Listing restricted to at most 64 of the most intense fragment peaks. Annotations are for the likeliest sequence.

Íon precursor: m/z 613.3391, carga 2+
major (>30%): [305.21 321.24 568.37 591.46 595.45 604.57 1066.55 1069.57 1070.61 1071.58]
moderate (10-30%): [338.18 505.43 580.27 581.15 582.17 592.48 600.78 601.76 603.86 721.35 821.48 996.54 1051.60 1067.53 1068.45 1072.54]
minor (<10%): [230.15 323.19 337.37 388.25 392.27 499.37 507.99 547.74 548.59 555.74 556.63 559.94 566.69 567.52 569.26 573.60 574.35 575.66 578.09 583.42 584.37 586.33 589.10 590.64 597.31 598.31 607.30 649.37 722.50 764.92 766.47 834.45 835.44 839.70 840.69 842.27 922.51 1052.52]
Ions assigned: {"y7": 721.35, "y8": 834.45, "b1": 392.27, "b2": 505.43, "b4": 649.37, "b6": 821.48, "b7": 922.51, "b8": 1051.60, "y3-NH3": 388.25, "b3-H2O": 574.35, "precursor-H2O²⁺": 604.57, "y8+i": 835.44, "b8+i": 1052.52}
Best match: (+304.21)-SLSGTATER
Confidence: firm, 99%
PTMs: a TMTpro tag on the N-terminus
Molecular formula: C44[13C]7H89N13[15N]2O19
Mass error: +0.1 ppm
Intensity explained: 19%
Protein match: Bridge-like lipid transfer protein family member 1 (BLTP1, Q2LD37)
Observed mass: 1224.664 Da
Order taken from the database: S3-G4, T5-A6

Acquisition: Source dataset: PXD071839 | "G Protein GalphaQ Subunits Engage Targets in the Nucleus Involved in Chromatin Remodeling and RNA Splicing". Source species: Homo sapiens. Recorded for this sample: strain: HEK293A; material: cells; extract: streptavidin pulldown of biotinylated proteins; multiplexed conditions: Galphaq(Q209L)-TurboID, Galphaq(wild type)-TurboID, TurboID-CaaX control. Digestion: trypsin. Fragmentation by CID; spectra measured on Orbitrap Fusion. Expect fragment mass errors of up to 0.5 m/z.